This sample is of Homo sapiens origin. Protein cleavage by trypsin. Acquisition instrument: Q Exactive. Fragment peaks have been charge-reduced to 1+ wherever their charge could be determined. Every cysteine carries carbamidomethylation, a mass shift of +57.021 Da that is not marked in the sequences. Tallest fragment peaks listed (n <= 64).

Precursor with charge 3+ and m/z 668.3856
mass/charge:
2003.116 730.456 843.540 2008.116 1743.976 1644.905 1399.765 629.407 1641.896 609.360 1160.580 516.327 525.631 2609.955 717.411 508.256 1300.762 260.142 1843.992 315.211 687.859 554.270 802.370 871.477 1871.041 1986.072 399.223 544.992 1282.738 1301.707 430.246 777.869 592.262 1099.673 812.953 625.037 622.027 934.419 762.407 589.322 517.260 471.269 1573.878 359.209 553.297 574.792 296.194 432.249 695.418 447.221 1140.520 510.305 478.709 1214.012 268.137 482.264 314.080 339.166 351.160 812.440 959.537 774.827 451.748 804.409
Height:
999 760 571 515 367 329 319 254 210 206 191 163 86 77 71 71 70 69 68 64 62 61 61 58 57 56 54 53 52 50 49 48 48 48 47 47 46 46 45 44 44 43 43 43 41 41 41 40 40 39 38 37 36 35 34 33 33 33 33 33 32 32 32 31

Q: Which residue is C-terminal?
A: Arginine, i.e. R.

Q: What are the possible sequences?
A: {"MKVACITEQVLTLVNKR": 0.90}

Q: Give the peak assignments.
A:
- 260.142: b2
- 315.211: y5²⁺
- 359.209: b3
- 430.246: b4
- 516.327: y4
- 629.407: y5
- 687.859: b12²⁺
- 730.456: y6
- 804.409: b7
- 843.540: y7
- 1160.580: b10
- 1282.738: y11-H2O
- 1300.762: y11
- 1573.878: y13
- 1644.905: y14
- 1743.976: y15
- 2003.116: precursor

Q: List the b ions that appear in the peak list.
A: b2, b3, b4, b7, b10 and b12.